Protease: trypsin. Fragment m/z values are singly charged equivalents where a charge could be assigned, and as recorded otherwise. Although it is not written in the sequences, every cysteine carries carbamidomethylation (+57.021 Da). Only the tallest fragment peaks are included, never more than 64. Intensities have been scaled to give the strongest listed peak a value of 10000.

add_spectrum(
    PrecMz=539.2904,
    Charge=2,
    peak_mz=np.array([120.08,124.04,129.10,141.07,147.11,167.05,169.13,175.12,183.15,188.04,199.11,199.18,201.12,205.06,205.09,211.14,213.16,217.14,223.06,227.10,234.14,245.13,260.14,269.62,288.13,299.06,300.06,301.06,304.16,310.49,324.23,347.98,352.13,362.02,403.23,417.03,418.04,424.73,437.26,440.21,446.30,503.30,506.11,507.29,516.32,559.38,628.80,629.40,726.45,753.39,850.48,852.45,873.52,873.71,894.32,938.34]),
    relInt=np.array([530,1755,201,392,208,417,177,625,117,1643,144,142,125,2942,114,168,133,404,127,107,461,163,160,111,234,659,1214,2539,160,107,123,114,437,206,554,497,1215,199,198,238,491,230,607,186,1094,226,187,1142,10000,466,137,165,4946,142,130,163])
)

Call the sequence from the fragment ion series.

Precursor m/z 539.2904 at 2+ works out to 1076.566 Da neutral mass.

y-ion ladder, read starting at the C-terminus, from H2O plus a proton (19.018):
y1 175.12: +156.10 = R
y2 304.16: +129.04 = E
y3 403.23: +99.07 = V
y4 516.32: +113.09 = L/I
y5 629.40: +113.08 = L/I
y6 726.45: +97.05 = P
y7 873.52: +147.07 = F
MH+ minus the last y ion: 204.05 = a gap that may be G + M(+15.99) (this step gives no order)

b-ion series, N-terminus onward, starting at 1.007 (a proton):
b2 205.06: +204.05 = a gap that may be G + M(+15.99) (this step gives no order)
b3 352.13: +147.07 = F

These singly charged ions give only part of the sequence: (204.05 Da)FPLLVER. Leu and Ile weigh the same, so both are written L.

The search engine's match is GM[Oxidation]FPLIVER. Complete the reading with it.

204.05: GM[Oxidation], 204.057 by calculation
Peptide mass: 1076.569 Da (calculated).

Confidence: 0.99
Assignments: {"imm. F": 120.08, "b2-CH4SO": 141.07, "y1": 175.12, "PL-CO internal": 183.15, "b2": 205.06, "PL internal": 211.14, "IV internal": 213.16, "FP-CO internal": 217.14, "FP internal": 245.13, "b3-CH4SO": 288.13, "y2": 304.16, "PLI internal": 324.23, "b3": 352.13, "y3": 403.23, "y7^2": 437.26, "precursor-CH4SO^2": 507.29, "y4": 516.32, "y5": 629.40, "y6": 726.45, "y7": 873.52}